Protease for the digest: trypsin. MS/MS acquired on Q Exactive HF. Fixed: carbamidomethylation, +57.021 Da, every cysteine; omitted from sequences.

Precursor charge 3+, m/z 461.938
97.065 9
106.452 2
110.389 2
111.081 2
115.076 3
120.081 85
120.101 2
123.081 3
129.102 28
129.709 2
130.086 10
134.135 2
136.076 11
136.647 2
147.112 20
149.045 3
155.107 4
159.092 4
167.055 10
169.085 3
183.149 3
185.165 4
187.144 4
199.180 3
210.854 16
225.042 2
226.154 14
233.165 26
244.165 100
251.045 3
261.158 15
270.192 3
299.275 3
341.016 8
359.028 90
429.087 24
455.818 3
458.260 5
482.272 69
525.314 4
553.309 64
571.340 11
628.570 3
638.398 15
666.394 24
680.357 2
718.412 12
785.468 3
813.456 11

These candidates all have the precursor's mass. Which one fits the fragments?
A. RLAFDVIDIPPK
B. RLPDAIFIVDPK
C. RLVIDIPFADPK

RLPDAIFIVDPK (B).

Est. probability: 0.99
Peaks accounted for:
120.081	immonium F
129.102	y1-H2O
130.086	y1-NH3
147.112	y1
226.154	y2-H2O
233.165	internal IF-CO
244.165	y2
261.158	internal IF
270.192	b2
458.260	y4
482.272	b4
525.314	a5
553.309	b5
571.340	y5
638.398	a6
666.394	b6
718.412	y6
785.468	a7
813.456	b7